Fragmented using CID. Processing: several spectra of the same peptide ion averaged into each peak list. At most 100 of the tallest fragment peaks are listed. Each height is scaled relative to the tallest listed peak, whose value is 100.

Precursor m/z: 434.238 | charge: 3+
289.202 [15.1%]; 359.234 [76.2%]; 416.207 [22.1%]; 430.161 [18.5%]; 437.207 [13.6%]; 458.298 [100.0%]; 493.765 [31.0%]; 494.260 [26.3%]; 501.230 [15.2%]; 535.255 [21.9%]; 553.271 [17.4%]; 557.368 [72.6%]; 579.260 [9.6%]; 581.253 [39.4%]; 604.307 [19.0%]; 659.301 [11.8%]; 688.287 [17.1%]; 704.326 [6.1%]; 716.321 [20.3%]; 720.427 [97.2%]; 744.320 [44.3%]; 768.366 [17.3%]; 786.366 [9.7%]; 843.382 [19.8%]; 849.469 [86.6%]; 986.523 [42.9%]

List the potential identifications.
* GSAVHEYVVALR (prob. 99%)

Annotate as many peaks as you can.
y3: 359.234
internal-HEY: 430.161
internal-AVHE: 437.207
y4: 458.298
y8++: 493.765
y8++ isotope: 494.260
y5: 557.368
b6: 581.253
a7: 716.321
y6: 720.427
b7: 744.320
b8: 843.382
y7: 849.469
y8: 986.523

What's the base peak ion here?
The ion y4 gives the peak at m/z 458.298; it corresponds to the last 4 residues (VALR), charge 1+.

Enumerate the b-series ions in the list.
b6, b7 and b8.